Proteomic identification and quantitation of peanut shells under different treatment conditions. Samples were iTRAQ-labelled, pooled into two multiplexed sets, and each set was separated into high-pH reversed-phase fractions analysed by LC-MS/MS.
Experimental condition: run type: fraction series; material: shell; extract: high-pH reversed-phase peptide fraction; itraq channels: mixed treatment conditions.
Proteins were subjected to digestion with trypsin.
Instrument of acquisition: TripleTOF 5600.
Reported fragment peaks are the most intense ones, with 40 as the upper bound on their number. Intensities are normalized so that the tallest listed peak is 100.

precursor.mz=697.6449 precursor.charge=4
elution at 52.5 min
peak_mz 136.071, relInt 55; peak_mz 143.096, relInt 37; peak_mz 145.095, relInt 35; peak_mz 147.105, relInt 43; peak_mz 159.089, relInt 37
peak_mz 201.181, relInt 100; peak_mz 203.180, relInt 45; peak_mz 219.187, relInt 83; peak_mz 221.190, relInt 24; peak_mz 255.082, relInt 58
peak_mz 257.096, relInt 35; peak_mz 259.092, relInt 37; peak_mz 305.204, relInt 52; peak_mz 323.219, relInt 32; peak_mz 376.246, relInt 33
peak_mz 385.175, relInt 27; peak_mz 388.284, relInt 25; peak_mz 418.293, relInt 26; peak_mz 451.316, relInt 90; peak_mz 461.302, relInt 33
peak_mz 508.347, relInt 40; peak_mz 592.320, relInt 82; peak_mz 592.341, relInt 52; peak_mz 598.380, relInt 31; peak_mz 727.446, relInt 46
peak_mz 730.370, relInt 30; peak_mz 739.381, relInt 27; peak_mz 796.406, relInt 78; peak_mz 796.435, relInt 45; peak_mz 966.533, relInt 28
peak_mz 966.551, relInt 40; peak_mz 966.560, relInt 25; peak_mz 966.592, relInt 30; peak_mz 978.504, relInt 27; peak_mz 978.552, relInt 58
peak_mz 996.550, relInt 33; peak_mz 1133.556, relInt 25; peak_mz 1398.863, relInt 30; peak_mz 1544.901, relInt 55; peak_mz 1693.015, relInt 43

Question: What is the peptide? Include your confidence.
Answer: (itraq8)-ATDFGLSVFFK(itraq8)PGDVFK(itraq8)
Confidence in the match: very high, 99%

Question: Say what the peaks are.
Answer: 376.246 b1; 451.316 y1; 592.320 b3; 598.380 y2; 739.381 b4; 796.406 b5; 966.560 y6; 978.504 b7-H2O; 996.550 b7; 1398.863 y7; 1693.015 y9

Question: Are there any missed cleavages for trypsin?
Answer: There are none.

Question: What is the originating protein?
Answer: non-specific serine/threonine protein kinase (Ahy_A05g024677, A0A445D743), residues 214 to 230; it is shared, with other genes numbering 1.

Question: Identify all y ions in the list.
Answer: y1, y2, y6, y7 and y9.